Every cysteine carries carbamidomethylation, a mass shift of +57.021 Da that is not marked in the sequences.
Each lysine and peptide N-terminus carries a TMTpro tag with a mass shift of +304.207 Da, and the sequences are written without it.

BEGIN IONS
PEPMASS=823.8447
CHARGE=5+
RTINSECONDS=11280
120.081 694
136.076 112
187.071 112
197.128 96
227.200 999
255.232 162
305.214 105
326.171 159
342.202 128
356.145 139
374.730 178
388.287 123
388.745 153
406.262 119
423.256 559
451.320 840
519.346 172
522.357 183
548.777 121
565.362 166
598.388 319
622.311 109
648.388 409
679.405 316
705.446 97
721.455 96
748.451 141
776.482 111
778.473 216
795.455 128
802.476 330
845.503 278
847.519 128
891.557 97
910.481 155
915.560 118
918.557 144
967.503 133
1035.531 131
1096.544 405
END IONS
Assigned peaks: 451.320 [y1]; 565.362 [y2]; 679.405 [y3]; 778.473 [y4]; 891.557 [y5]; 406.262 [b1]; 519.346 [b2]; 648.388 [b3]; 795.455 [b4]; 910.481 [b5]; 967.503 [b6]; 1096.544 [b7]; 187.071 [internal GE]; 197.128 [internal PV]; 326.171 [internal PVE]; 342.202 [internal LVE]; 120.081 [imm(F)]; 305.214 [intact tag]
Suggested sequence: TIEFDGEFAADVLVEFLLDLIEDPVEIVNNK 90%
PTMs: only the fixed ones
Monoisotopic mass: 4114.1899 Da
Error: -0.7 ppm
Protein: Calsequestrin-2 (Casq2, O09161)
Location: 122-152
Protein's organism: Mus musculus
Precursor neutral mass: 4114.187 Da

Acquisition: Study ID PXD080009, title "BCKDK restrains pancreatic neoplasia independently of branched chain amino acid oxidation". The sample material stems from Mus musculus. Recorded for this sample: material: pancreas tissue; extract: phosphopeptide enrichment (Fe-NTA). Digestion was done with trypsin. The mass spectrometer used was Orbitrap Fusion Lumos, with HCD as the fragmentation method.